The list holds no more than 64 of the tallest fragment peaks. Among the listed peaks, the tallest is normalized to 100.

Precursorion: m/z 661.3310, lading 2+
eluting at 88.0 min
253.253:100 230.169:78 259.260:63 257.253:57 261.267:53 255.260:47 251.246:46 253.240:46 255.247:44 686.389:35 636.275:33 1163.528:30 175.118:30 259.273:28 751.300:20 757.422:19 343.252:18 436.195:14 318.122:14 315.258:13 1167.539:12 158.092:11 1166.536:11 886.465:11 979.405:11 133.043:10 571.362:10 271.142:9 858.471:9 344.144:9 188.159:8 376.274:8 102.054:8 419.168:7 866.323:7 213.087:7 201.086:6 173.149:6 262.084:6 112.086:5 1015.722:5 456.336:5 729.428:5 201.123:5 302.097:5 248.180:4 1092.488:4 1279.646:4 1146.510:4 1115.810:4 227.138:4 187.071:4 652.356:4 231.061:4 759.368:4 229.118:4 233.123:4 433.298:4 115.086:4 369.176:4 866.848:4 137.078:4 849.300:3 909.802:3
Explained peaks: 175.118 (y1 +R), 436.195 (y3 +TC[Carbamidomethyl]), 636.275 (y5 +AE), 751.300 (y6 +D), 866.323 (y7 +D), 979.405 (y8 +I), 343.252 (b1 +[TMT6plex]-L), 456.336 (b2 +I), 571.362 (b3 +D), 686.389 (b4 +D), 757.422 (b5 +A), 886.465 (b6 +E), 158.092 (y1-NH3), 318.122 (y2-NH3), 419.168 (y3-NH3), 849.300 (y7-NH3), 315.258 (a1), 729.428 (a5), 858.471 (a6), 302.097 (int. DDA), 344.144 (int. IDD), 102.054 (E immonium), 112.086 (R-NH3 immonium), 133.043 (C(cam) immonium), 230.169 (cleaved tag)
ID: [TMT6plex]-LIDDAETC[Carbamidomethyl]R [99%]
Formula: C51[13C]4H93N14[15N]O20S
Theoretical neutral mass: 1320.6547 Da
Precursor error: -5.5 ppm
Explained intensity: 37%
Bond coverage: 7 of 8
Protein match: Dynein heavy chain, axonemal (MGAL_10B002493, A0A8B6FN07)
Taxon: Mytilus galloprovincialis
Precursor neutral mass: 1320.647 Da

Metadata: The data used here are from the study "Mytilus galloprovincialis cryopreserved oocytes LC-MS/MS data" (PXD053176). Sample origin: Mytilus galloprovincialis. The proteins underwent trypsin digestion. Instrument used: LTQ Orbitrap Elite.